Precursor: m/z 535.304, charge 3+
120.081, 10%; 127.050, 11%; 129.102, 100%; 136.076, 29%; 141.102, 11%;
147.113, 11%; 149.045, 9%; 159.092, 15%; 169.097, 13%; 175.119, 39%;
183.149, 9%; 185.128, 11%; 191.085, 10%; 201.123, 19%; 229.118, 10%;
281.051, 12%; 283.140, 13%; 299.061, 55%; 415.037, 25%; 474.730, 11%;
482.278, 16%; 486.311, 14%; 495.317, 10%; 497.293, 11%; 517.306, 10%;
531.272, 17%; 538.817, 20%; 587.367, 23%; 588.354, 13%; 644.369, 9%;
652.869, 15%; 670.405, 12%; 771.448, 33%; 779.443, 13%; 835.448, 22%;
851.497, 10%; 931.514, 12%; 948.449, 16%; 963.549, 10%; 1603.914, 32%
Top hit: NGKEVLKTM(+15.99)WLLR, almost certain, 99%
Monoisotopic mass: 1602.8916 Da; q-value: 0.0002; Protein: Avidin (AVD, P02701); Location: 112-124; Residues the ladder does not order: G2-K3, T8-M9, W10-L12
Assigned peaks:
- y1, 175.12
- y6-64, 771.45
- y4, 587.37
- y6, 835.45
- y8^2, 538.82
- y7^2, 482.28
- y10^2, 652.87
- immonium W, 159.09
- y9^2, 588.35
- b3-17, 283.14
- y5-64, 670.41
- y12^3, 497.29
- y7, 963.55
- y10-17^2, 644.37

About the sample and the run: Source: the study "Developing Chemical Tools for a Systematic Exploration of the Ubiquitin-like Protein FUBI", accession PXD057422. The sample originates from Homo sapiens. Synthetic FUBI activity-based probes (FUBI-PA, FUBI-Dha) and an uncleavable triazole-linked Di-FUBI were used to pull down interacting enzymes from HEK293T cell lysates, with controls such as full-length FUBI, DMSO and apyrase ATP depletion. Digested with trypsin. Run on Orbitrap Exploris 480. Peaks come from MaxQuant's processed lists, in which most multiply charged fragments are given as 1+.